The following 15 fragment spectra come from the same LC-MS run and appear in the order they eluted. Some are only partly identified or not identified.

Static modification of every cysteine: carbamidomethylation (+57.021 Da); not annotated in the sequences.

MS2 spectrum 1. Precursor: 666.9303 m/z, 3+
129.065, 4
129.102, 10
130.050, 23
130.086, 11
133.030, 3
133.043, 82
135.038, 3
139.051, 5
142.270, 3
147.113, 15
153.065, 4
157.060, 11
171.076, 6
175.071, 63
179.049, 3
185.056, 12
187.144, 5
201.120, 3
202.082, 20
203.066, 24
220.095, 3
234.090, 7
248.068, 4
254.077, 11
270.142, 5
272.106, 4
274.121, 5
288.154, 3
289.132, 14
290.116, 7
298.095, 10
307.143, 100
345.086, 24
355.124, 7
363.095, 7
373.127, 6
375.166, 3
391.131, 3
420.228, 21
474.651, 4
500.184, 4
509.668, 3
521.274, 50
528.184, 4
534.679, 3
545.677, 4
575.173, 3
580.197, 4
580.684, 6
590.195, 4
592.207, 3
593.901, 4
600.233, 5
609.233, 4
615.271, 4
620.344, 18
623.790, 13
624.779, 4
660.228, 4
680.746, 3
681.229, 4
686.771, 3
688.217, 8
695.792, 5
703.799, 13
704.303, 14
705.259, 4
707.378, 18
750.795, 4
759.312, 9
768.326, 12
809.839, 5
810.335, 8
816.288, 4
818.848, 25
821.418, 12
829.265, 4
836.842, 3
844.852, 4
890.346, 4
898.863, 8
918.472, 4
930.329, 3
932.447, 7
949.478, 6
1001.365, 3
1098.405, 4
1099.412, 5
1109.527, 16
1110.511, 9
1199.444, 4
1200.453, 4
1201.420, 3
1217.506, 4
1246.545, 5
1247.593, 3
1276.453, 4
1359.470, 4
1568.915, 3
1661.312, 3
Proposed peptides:
1) DSCTECHCQNSVTICK (prob. 0.99)
Ion assignments: 129.10 [y1-H2O] | 130.09 [y1-NH3] | 133.04 [Imm-C(cam)] | 147.11 [y1] | 175.07 [a2] | 185.06 [b2-H2O] | 202.08 [int(NS)] | 203.07 [b2] | 248.07 [int(SC)] | 270.14 [int(SVT-H2O)] | 274.12 [int(IC)] | 288.15 [int(SVT)] | 289.13 [y2-H2O] | 290.12 [y2-NH3] | 298.10 [int(CH)] | 307.14 [y2] | 345.09 [b3-H2O] | 363.10 [b3] | 391.13 [int(CTE)] | 420.23 [y3] | 521.27 [y4] | 528.18 [int(TECH)] | 575.17 [b5-H2O] | 580.68 [b9-H2O^2+] | 615.27 [y10-NH3^2+] | 620.34 [y5] | 623.79 [y10^2+] | 703.80 [y11^2+] | 704.30 [y11^2+ 13C] | 707.38 [y6] | 759.31 [y12-H2O^2+] | 768.33 [y12^2+] | 809.84 [y13-H2O^2+] | 810.34 [y13-NH3^2+] | 818.85 [y13^2+] | 821.42 [y7] | 890.35 [y14-NH3^2+] | 898.86 [y14^2+] | 932.45 [y8-NH3] | 949.48 [y8]

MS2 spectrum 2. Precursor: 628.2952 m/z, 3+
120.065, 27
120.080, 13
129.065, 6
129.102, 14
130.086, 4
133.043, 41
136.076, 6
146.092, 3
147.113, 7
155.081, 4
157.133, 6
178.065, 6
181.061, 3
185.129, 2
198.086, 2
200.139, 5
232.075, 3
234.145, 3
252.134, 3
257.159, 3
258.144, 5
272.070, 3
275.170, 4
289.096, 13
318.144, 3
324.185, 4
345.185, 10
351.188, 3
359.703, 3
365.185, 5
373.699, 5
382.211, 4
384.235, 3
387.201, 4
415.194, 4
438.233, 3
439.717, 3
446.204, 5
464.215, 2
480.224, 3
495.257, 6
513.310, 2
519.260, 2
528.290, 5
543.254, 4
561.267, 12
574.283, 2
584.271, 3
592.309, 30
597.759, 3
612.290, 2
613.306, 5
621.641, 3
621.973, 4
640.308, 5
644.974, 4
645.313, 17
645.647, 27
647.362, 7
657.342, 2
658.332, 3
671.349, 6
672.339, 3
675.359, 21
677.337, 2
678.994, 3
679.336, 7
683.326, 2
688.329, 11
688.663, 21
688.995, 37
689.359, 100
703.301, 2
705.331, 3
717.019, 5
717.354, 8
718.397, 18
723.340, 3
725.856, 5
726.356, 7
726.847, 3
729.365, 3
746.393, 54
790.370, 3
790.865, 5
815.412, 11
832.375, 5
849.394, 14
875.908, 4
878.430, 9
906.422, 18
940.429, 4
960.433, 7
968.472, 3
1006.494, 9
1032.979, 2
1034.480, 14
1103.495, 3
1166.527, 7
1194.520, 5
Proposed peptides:
1) NLRGSFACQCPPGYQK (prob. 0.99)
Ion assignments: 120.08 [Imm-F] | 129.10 [y1-H2O] | 130.09 [y1-NH3] | 133.04 [Imm-C(cam)] | 136.08 [Imm-Y] | 147.11 [y1] | 155.08 [int(PG)] | 200.14 [a2] | 232.08 [int(AC)] | 252.13 [int(PPG)] | 257.16 [y2-H2O] | 258.14 [y2-NH3] | 275.17 [y2] | 289.10 [int(CQ)] | 318.14 [int(PGY)] | 345.19 [y6^2+] | 365.19 [b7-NH3^2+] | 373.70 [b7^2+] | 384.24 [b3] | 415.19 [int(PPGY)] | 438.23 [y3] | 446.20 [int(PGYQ)] | 495.26 [y4] | 528.29 [b5] | 543.25 [int(PPGYQ)] | 592.31 [y5] | 597.76 [b10^2+] | 647.36 [a6] | 657.34 [b6-H2O] | 658.33 [b6-NH3] | 672.34 [y6-NH3] | 675.36 [b6] | 689.36 [y6] | 718.40 [a7] | 729.37 [b7-NH3] | 746.39 [b7] | 832.38 [y7-NH3] | 849.39 [y7] | 875.91 [y15-H2O^2+] | 878.43 [a8] | 906.42 [b8] | 960.43 [y8-NH3] | 1034.48 [b9] | 1194.52 [b10]

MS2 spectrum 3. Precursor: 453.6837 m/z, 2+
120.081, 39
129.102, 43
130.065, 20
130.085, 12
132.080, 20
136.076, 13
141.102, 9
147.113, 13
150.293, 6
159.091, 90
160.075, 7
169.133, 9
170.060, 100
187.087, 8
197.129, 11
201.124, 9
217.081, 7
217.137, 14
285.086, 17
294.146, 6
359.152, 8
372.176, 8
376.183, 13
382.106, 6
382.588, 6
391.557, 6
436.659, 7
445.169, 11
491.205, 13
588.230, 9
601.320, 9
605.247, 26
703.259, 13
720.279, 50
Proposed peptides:
1) WDNDNDK (prob. 0.99)
Ion assignments: 129.10 [y1-H2O] | 130.09 [y1-NH3] | 147.11 [y1] | 159.09 [Imm-W] | 359.15 [y3-NH3] | 376.18 [y3] | 445.17 [prec-NH3^2+] | 491.21 [y4] | 588.23 [y5-NH3] | 605.25 [y5] | 703.26 [y6-NH3] | 720.28 [y6]

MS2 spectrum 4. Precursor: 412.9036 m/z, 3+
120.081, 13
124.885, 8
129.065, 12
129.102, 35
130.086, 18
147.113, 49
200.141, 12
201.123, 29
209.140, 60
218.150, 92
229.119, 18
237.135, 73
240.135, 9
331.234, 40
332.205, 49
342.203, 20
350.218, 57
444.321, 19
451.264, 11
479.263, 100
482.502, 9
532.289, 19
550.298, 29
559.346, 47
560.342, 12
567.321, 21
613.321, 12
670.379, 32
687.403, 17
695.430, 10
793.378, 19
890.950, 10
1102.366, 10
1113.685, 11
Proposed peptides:
1) HVLEAQDLIAK (prob. 0.99)
Ion assignments: 129.10 [y1-H2O] | 130.09 [y1-NH3] | 147.11 [y1] | 200.14 [y2-H2O] | 201.12 [y2-NH3] | 209.14 [a2] | 218.15 [y2] | 229.12 [int(DL)] | 237.14 [b2] | 240.14 [b4^2+] | 331.23 [y3] | 332.21 [b3-H2O] | 342.20 [int(VLE)] | 350.22 [b3] | 444.32 [y4] | 451.26 [a4] | 479.26 [b4] | 532.29 [b5-H2O] | 550.30 [b5] | 559.35 [y5] | 670.38 [y6-NH3] | 687.40 [y6] | 793.38 [b7]

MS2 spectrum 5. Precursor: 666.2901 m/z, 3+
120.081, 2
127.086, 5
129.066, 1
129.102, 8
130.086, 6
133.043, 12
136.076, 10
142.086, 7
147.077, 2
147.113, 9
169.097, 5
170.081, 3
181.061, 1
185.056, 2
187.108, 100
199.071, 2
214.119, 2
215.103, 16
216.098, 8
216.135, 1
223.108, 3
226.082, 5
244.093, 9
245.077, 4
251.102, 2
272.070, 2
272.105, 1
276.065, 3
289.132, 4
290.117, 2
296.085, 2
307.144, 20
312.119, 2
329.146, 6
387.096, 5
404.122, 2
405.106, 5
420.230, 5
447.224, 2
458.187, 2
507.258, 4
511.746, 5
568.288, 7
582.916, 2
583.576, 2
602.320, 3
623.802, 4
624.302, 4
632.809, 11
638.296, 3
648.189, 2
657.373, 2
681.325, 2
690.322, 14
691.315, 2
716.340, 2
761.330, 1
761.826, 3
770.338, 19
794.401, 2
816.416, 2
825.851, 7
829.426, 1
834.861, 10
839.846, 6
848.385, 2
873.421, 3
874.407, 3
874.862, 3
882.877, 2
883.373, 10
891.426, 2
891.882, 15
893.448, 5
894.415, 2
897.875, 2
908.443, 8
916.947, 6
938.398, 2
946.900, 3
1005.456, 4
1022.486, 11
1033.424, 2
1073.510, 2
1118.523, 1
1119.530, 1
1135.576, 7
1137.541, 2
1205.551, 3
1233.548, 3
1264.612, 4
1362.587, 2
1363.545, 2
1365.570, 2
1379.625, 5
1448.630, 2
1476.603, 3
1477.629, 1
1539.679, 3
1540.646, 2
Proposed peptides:
1) DVNECDELNNRMSLCK (prob. 0.99)
Ion assignments: 129.10 [y1-H2O] | 130.09 [y1-NH3] | 133.04 [Imm-C(cam)] | 147.11 [y1] | 187.11 [a2] | 214.12 [int(VN)] | 215.10 [b2] | 216.10 [int(NE-CO)] | 226.08 [int(NE-H2O)] | 244.09 [int(NE)] | 245.08 [int(DE)] | 276.07 [int(CD)] | 289.13 [y2-H2O] | 290.12 [y2-NH3] | 307.14 [y2] | 312.12 [b3-NH3] | 329.15 [b3] | 387.10 [int(ECD-H2O)] | 404.12 [int(NEC)] | 405.11 [int(ECD)] | 420.23 [y3] | 458.19 [b4] | 507.26 [y4] | 511.75 [y8^2+] | 568.29 [y9^2+] | 623.80 [y10-H2O^2+] | 624.30 [y10-NH3^2+] | 632.81 [y10^2+] | 638.30 [y5] | 681.33 [y11-H2O^2+] | 690.32 [y11^2+] | 761.33 [y12-H2O^2+] | 761.83 [y12-NH3^2+] | 770.34 [y12^2+] | 794.40 [y6] | 825.85 [y13-H2O^2+] | 834.86 [y13^2+] | 882.88 [y14-H2O^2+] | 883.37 [y14-NH3^2+] | 891.88 [y14^2+] | 908.44 [y7] | 1005.46 [y8-NH3] | 1022.49 [y8] | 1135.58 [y9] | 1264.61 [y10] | 1539.68 [y12]

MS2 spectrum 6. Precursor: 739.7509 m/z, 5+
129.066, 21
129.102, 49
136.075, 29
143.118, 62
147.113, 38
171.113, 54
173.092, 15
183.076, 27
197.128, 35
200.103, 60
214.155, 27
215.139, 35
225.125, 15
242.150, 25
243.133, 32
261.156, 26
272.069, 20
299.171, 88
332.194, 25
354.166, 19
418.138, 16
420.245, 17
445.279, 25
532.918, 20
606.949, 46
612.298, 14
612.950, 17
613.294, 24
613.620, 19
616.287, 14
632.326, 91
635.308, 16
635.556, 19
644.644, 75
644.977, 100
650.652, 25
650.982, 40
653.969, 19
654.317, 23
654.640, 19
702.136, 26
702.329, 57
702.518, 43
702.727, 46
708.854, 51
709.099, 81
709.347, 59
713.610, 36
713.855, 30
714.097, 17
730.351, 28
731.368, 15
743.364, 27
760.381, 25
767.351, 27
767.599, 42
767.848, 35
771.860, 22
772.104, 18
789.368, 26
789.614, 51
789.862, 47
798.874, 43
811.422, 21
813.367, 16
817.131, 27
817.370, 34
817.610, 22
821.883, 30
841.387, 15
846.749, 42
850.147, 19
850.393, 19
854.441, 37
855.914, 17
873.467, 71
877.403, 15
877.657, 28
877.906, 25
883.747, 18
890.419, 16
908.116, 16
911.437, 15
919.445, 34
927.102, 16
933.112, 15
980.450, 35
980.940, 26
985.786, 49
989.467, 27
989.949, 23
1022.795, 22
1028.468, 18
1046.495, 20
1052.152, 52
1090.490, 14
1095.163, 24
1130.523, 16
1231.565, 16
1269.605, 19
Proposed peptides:
1) VAQLEAQCQEPCKDTVQIHDITGKDCQD(-h2o)IANK (prob. 0.40)
2) VAQLEAQCQEPCKDTVQIHDITGKD(-h2o)CQDIANK (prob. 0.40)
3) VAQLEAQCQEPCKDTVQIHDIT(-h2o)GKDCQDIANK (prob. 0.10)
Same sequence; the site is what is uncertain.
Ion assignments (best match): 129.10 [y1-H2O] | 143.12 [a2] | 147.11 [y1] | 171.11 [b2] | 261.16 [y2] | 299.17 [b3] | 332.19 [y3] | 418.14 [int(CQE)] | 445.28 [y4] | 532.92 [y14^3+] | 613.29 [y16^3+] | 616.29 [y11^2+] | 730.35 [y13^2+] | 771.86 [b13^2+] | 789.86 [y14-H2O^2+] | 798.87 [y14^2+] | 813.37 [y7-NH3] | 846.75 [y22^3+] | 919.45 [y16^2+] | 985.79 [y25^3+] | 1028.47 [b9] | 1052.15 [y27^3+] | 1095.16 [y28^3+] | 1130.52 [y10] | 1231.57 [y11] | 1269.61 [y22^2+]

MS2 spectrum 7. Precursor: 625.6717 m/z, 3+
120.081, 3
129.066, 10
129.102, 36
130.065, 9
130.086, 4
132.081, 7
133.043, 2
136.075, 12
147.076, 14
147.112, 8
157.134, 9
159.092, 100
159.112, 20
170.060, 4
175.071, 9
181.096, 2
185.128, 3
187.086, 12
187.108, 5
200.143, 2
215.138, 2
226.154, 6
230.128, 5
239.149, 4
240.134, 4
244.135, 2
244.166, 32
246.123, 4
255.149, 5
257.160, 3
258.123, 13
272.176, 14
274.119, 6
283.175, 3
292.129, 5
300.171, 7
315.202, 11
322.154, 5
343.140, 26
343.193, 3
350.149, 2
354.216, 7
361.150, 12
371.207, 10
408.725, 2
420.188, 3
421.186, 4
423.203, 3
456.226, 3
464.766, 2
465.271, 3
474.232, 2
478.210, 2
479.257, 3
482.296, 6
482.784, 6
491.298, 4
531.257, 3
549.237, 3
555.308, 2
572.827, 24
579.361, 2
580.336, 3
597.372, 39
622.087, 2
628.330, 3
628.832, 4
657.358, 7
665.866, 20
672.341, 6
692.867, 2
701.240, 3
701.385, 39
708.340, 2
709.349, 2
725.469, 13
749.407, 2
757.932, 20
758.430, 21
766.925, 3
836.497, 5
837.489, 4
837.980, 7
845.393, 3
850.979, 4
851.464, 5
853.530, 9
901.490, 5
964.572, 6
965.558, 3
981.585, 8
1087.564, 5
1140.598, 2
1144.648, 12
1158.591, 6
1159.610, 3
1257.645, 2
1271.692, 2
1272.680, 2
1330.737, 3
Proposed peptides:
1) SSWLAWYQQKPGKAPK (prob. 0.99)
Ion assignments: 129.10 [y1-H2O] | 130.09 [y1-NH3] | 136.08 [Imm-Y] | 147.08 [a2] | 147.11 [y1] | 157.13 [int(LA-CO)] | 159.09 [Imm-W] | 175.07 [b2] | 185.13 [int(LA)] | 226.15 [y2-H2O] | 230.13 [int(AW-CO)] | 244.17 [y2] | 246.12 [int(SW-CO)] | 257.16 [int(QK)] | 258.12 [int(AW)] | 272.18 [int(WL-CO)] | 274.12 [int(SW)] | 283.18 [int(KPG)] | 292.13 [int(YQ)] | 300.17 [int(WL)] | 315.20 [y3] | 322.15 [int(WY-CO)] | 343.14 [b3-H2O] | 350.15 [int(WY)] | 354.22 [int(QKP)] | 361.15 [b3] | 371.21 [int(WLA)] | 420.19 [int(YQQ)] | 421.19 [int(AWY)] | 456.23 [b4-H2O] | 474.23 [b4] | 478.21 [int(WYQ)] | 482.78 [y9-NH3^2+] | 491.30 [y9^2+] | 572.83 [y10^2+] | 597.37 [y6] | 657.36 [y11-NH3^2+] | 665.87 [y11^2+] | 692.87 [y12-NH3^2+] | 701.39 [y12^2+] | 708.34 [b12-NH3^2+] | 725.47 [y7] | 749.41 [y13-NH3^2+] | 757.93 [y13^2+] | 758.43 [y13^2+ 13C] | 836.50 [y8-NH3] | 853.53 [y8] | 981.59 [y9] | 1144.65 [y10] | 1330.74 [y11]

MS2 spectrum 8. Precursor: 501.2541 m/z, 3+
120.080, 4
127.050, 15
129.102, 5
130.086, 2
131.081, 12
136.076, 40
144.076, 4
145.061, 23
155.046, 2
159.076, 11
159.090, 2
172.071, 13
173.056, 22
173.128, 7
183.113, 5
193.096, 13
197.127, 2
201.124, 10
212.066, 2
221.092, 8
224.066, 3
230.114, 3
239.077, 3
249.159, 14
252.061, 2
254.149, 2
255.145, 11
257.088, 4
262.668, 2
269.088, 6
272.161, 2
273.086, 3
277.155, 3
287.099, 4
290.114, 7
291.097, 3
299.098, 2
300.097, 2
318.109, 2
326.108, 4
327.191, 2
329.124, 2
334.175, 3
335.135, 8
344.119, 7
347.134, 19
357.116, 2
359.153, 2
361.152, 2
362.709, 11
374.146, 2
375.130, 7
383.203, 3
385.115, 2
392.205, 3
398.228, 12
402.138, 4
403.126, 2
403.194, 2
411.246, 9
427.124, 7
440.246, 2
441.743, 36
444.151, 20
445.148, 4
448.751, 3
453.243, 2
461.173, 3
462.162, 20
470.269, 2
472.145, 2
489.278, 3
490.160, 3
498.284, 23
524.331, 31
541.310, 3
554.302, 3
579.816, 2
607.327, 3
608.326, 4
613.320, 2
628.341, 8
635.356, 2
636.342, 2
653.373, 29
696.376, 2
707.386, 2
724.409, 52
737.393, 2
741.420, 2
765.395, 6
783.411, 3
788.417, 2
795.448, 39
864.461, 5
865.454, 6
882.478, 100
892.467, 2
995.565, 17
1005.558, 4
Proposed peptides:
1) DGNGYISAAELRHV (prob. 0.99)
Ion assignments: 131.08 [int(SA-CO)] | 136.08 [Imm-Y] | 144.08 [int(GN-CO)] | 145.06 [a2] | 155.05 [b2-H2O] | 159.08 [int(SA)] | 172.07 [int(GN)] | 173.06 [b2] | 173.13 [int(IS-CO)] | 183.11 [int(IS-H2O)] | 193.10 [int(GY-CO)] | 201.12 [int(IS)] | 221.09 [int(GY)] | 230.11 [int(SAA)] | 249.16 [int(YI-CO)] | 254.15 [int(ISA-H2O)] | 255.15 [y2] | 262.67 [y4^2+] | 269.09 [b3-H2O] | 272.16 [int(ISA)] | 277.16 [int(YI)] | 287.10 [b3] | 326.11 [b4-H2O] | 327.19 [y5^2+] | 334.18 [int(GYI)] | 335.14 [int(NGY)] | 344.12 [b4] | 359.15 [int(SAAE)] | 362.71 [y6^2+] | 398.23 [y7^2+] | 411.25 [y3] | 441.74 [y8^2+] | 470.27 [int(AELR)] | 489.28 [y9-H2O^2+] | 490.16 [b5-NH3] | 498.28 [y9^2+] | 524.33 [y4] | 579.82 [y10^2+] | 608.33 [y11^2+] | 636.34 [y5-NH3] | 653.37 [y5] | 707.39 [y6-NH3] | 724.41 [y6] | 795.45 [y7] | 864.46 [y8-H2O] | 865.45 [y8-NH3] | 882.48 [y8] | 995.57 [y9]

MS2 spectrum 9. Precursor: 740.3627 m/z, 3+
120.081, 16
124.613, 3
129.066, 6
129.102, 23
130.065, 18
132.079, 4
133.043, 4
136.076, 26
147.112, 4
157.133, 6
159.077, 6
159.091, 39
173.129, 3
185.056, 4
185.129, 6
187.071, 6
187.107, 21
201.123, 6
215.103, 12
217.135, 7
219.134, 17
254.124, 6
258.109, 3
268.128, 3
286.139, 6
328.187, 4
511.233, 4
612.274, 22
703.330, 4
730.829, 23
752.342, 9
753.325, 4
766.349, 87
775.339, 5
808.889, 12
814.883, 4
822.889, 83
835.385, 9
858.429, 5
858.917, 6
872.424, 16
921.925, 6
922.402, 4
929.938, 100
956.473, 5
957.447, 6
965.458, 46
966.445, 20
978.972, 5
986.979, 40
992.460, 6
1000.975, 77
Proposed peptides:
1) NRPEDYQGGRTGEAIVDAALS (prob. 0.90)
Ion assignments: 136.08 [Imm-Y] | 157.13 [int(AI-CO)] | 159.08 [int(TG)] | 185.13 [int(AI)] | 187.07 [int(GE)] | 187.11 [int(VD-CO)] | 201.12 [y2-H2O] | 215.10 [int(VD)] | 219.13 [y2] | 254.12 [b2-NH3] | 258.11 [int(GEA)] | 286.14 [int(VDA)] | 328.19 [int(IVD)] | 612.27 [b5] | 730.83 [b13^2+] | 766.35 [b14^2+] | 775.34 [b6] | 822.89 [b15^2+] | 872.42 [b16^2+] | 929.94 [b17^2+] | 965.46 [b18^2+] | 966.45 [y19-NH3^2+] | 992.46 [b19-NH3^2+] | 1000.98 [b19^2+]

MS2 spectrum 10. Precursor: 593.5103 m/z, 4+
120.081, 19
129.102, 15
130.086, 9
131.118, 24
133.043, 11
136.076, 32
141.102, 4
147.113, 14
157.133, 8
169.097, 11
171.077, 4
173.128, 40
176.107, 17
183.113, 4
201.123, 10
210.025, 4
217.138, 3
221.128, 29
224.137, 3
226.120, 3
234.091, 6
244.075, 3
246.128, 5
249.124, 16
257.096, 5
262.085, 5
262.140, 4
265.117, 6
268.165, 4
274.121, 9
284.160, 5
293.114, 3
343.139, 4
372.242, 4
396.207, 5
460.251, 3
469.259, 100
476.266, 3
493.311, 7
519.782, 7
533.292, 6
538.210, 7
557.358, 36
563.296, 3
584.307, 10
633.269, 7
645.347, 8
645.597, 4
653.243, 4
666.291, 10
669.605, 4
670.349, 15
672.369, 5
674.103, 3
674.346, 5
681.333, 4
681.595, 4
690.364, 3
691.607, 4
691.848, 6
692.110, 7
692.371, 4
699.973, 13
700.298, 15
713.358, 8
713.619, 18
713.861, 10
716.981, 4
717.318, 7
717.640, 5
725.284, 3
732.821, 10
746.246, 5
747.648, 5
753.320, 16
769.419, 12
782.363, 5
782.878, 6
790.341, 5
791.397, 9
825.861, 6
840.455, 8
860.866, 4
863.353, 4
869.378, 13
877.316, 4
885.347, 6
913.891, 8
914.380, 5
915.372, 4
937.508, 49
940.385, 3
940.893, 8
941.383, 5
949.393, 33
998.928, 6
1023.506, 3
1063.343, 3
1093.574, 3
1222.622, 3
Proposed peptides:
1) LCTVATLRETYGEMADCCAK plus a sodium ion in place of a proton (+21.982 Da), site not determined (prob. 0.90)
Ion assignments: 129.10 [y1-H2O] | 130.09 [y1-NH3] | 133.04 [Imm-C(cam)] | 136.08 [Imm-Y] | 147.11 [y1] | 201.12 [y2-NH3] | 246.13 [a2] | 274.12 [b2] | 538.21 [y4] | 633.27 [y16^3+] | 666.29 [y17^3+] | 674.35 [b12-H2O^2+] | 699.97 [y18^3+] | 746.25 [y6] | 753.32 [y19^3+] | 863.35 [y14^2+] | 913.89 [y15^2+] | 940.39 [y16-H2O^2+] | 940.89 [y16-NH3^2+] | 949.39 [y16^2+] | 998.93 [y17^2+] | 1063.34 [y9]

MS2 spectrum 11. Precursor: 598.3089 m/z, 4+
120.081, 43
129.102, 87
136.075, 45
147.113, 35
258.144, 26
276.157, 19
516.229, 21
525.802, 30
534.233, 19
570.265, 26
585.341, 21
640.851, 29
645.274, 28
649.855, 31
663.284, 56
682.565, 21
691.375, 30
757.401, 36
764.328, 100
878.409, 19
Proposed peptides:
1) KLLED(-h2o)RIAEFTTNLTEEEEK (prob. 0.15)
2) KLLEDRIAE(-h2o)FTTNLTEEEEK (prob. 0.10)
3) KLLE(-h2o)DRIAEFTTNLTEEEEK (prob. 0.10)
Same sequence; the site is what is uncertain.
Ion assignments (best match): 120.08 [Imm-F] | 129.10 [y1-H2O] | 147.11 [y1] | 258.14 [y2-H2O] | 276.16 [y2] | 516.23 [y4-H2O] | 525.80 [b9^2+] | 534.23 [y4] | 640.85 [b11-H2O^2+] | 645.27 [y5-H2O] | 649.86 [b11^2+] | 663.28 [y5] | 691.38 [b12-H2O^2+] | 757.40 [b13^2+] | 764.33 [y6]

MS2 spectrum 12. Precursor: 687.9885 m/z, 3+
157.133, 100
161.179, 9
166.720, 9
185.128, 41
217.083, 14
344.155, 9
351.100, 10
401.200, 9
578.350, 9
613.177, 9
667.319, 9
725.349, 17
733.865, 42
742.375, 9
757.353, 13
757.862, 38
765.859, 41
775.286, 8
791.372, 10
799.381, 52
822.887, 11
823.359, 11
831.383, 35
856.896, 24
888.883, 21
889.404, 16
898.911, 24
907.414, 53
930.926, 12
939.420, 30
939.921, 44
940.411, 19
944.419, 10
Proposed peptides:
1) ALTDM(ox)PQMRMELERPGGN (prob. 0.30)
2) ALTDMPQM(ox)RMELERPGGN (prob. 0.30)
3) ALTDMPQMRM(ox)ELERPGGN (prob. 0.25)
Same sequence; the site is what is uncertain.
Ion assignments (best match): 157.13 [a2] | 185.13 [b2] | 217.08 [int(TD)] | 344.16 [y4] | 401.20 [b4] | 725.35 [y7-NH3] | 742.38 [y7] | 757.86 [y13^2+] | 799.38 [y14-CH4SO^2+] | 831.38 [y14^2+] | 856.90 [y15-CH4SO^2+] | 888.88 [y15^2+] | 907.41 [y16-CH4SO^2+] | 939.42 [y16^2+] | 939.92 [y16^2+ 13C]

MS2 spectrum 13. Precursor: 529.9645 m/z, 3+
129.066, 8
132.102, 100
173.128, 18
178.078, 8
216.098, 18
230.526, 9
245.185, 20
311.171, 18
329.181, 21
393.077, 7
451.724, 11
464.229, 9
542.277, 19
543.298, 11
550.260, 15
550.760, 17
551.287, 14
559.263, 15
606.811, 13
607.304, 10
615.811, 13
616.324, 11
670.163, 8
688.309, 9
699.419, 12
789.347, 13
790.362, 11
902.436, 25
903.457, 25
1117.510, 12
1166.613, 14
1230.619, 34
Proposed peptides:
1) ISQLTRM(ox)GPTELLI (prob. 0.98)
Ion assignments: 132.10 [y1] | 173.13 [a2] | 216.10 [int(SQ)] | 245.19 [y2] | 311.17 [b3-H2O] | 329.18 [b3] | 542.28 [b10-H2O^2+] | 551.29 [b10^2+] | 606.81 [b11-H2O^2+] | 607.30 [b11-NH3^2+] | 615.81 [b11^2+] | 699.42 [b6] | 903.46 [b8] | 1166.61 [b11-CH4SO] | 1230.62 [b11]

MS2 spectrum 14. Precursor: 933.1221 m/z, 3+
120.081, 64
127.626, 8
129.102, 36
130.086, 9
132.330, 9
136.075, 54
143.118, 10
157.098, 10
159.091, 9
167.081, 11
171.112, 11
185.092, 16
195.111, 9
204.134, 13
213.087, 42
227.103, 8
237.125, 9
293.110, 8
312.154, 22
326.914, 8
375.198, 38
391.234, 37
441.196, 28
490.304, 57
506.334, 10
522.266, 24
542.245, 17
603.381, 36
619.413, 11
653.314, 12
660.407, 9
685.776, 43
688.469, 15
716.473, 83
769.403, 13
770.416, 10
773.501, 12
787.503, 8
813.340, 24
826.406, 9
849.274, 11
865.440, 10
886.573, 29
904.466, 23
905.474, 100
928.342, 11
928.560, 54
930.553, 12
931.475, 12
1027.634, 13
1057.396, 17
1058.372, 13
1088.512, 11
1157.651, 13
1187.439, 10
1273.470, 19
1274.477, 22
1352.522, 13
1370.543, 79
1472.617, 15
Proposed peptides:
1) VAPPPVVLLPDVETPSEEDCMFGNGK (prob. 0.90)
Ion assignments: 120.08 [Imm-F] | 129.10 [y1-H2O] | 130.09 [y1-NH3] | 143.12 [a2] | 171.11 [b2] | 204.13 [y2] | 312.15 [int(PDV)] | 375.20 [y4] | 391.23 [int(PPPV)] | 441.20 [int(PDVE)] | 490.30 [int(PPPVV)] | 506.33 [int(PPVVL)] | 522.27 [y5] | 542.25 [int(PDVET)] | 603.38 [int(PPPVVL)] | 619.41 [int(PPVVLL)] | 653.31 [y6] | 660.41 [b7] | 685.78 [y12^2+] | 773.50 [b8] | 813.34 [y7] | 886.57 [b9] | 1057.40 [y9] | 1273.47 [y11] | 1274.48 [y11 13C] | 1352.52 [y12-H2O] | 1370.54 [y12]

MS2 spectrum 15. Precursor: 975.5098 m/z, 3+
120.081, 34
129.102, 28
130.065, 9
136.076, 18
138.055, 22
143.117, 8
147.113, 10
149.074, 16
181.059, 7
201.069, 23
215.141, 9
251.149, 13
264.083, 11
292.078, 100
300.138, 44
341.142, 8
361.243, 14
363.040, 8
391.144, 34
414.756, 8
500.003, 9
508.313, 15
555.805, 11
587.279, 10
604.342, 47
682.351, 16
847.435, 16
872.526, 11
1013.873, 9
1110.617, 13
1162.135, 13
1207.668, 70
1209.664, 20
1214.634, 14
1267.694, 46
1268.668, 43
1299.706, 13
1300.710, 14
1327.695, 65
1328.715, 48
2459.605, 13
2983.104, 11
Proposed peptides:
1) MCVPDQDTAIRVFAIPPSFASIFLTK (prob. 0.90)
Ion assignments: 120.08 [Imm-F] | 129.10 [y1-H2O] | 147.11 [y1] | 264.08 [a2] | 292.08 [b2] | 361.24 [y3] | 391.14 [b3] | 508.31 [y4] | 555.81 [y10^2+] | 587.28 [int(PPSFAS)] | 604.34 [y11^2+] | 1110.62 [y10] | 1207.67 [y11] | 1267.69 [y23^2+]

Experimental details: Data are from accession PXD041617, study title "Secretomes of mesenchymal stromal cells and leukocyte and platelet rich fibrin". Source organism: Homo sapiens. Sample conditions: material: L-PRF conditioned medium; extract: conditioned medium, 3 kDa ultrafiltration. The protease used was trypsin. The fragmentation method was HCD, and the measurements were made on LTQ Orbitrap Elite.